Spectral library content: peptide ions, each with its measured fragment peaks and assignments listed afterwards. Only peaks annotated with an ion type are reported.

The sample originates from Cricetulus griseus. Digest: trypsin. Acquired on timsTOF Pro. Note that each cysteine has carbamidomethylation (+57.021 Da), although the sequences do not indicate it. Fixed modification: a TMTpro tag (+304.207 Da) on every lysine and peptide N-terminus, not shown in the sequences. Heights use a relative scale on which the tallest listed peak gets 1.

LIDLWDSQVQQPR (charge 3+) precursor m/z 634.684
101.072 0.036 <imm Q>; 159.093 1.000 <imm W>; 175.118 0.134 <y1>; 200.140 0.032 <int. QV-CO>; 228.135 0.021 <int. QV>; 272.173 0.028 <y2>
390.303 0.031 <a1>; 400.231 0.029 <y3>; 415.197 0.021 <int. DLW>; 418.297 0.146 <b1>; 528.285 0.091 <y4>; 531.379 0.052 <b2>
627.356 0.155 <y5>; 646.405 0.714 <b3>; 731.494 0.059 <a4>; 738.388 0.034 <y6-NH3>; 755.421 0.058 <y6>; 759.489 0.234 <b4>
825.407 0.028 <y7-NH3>; 842.444 0.177 <y7>; 940.456 0.022 <y8-NH3>; 945.578 0.018 <b5>; 957.475 0.154 <y8>; 1060.599 0.017 <b6>
Probability: 99%

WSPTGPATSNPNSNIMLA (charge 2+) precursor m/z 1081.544
413.177 0.045 <int. SNPN>; 491.289 0.075 <b1>; 526.258 0.140 <int. PNSNI>; 578.321 0.110 <b2>; 776.414 0.088 <b4>; 833.446 0.067 <b5>
859.430 0.177 <y8>; 1001.542 0.122 <b7>; 1102.593 0.049 <b8>; 1303.660 0.130 <b10>; 1497.729 0.082 <b12-NH3>; 1601.789 0.068 <b13>
1810.875 0.161 <b15-H2O>; 1828.911 1.000 <b15>
Probability: 99%

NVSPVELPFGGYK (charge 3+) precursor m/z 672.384
120.082 0.454 <imm F>; 136.077 0.346 <imm Y>; 326.170 0.096 <int. PVE>; 391.259 0.038 <a1>; 419.259 0.297 <b1>; 451.320 0.164 <y1>
490.329 0.100 <a2>; 518.324 0.304 <b2>; 587.345 0.539 <b3-H2O>; 605.355 1.000 <b3>; 614.387 0.080 <y2>; 728.422 0.556 <y4>
773.487 0.079 <a5>; 801.478 0.270 <b5>; 875.495 0.281 <y5>; 902.526 0.106 <a6>; 930.521 0.682 <b6>; 972.547 0.347 <y6>
Probability: 99%

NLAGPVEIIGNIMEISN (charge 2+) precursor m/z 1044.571
220.095 0.028 <y2>; 285.153 0.057 <int. IGN>; 374.175 0.031 <int. IME>; 461.205 0.039 <int. MEIS>; 532.337 0.056 <b2>; 603.375 0.113 <b3>
660.395 0.069 <b4>; 856.513 0.135 <b6>; 985.553 0.314 <b7>; 1098.657 0.405 <b8>; 1211.721 0.408 <b9>; 1250.754 0.042 <b10-H2O>
1268.747 0.134 <b10>; 1382.793 0.062 <b11>; 1495.891 1.000 <b12>; 1737.921 0.037 <b14-H2O>; 1738.924 0.048 <b14-NH3>
Probability: 99%

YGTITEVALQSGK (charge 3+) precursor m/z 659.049
451.319 0.156 <y1>; 468.278 0.109 <b1>; 508.338 0.348 <y2>; 525.301 0.125 <b2>; 595.371 0.645 <y3>; 598.346 0.068 <a3>
608.334 0.157 <b3-H2O>; 626.345 1.000 <b3>; 706.400 0.294 <y4-NH3>; 723.431 0.264 <y4>; 739.429 0.538 <b4>; 822.467 0.615 <b5-H2O>
836.514 0.118 <y5>; 840.474 0.544 <b5>; 941.524 0.133 <a6>; 969.521 0.705 <b6>; 1068.598 0.085 <b7>; 1139.625 0.130 <b8>
Probability: 99%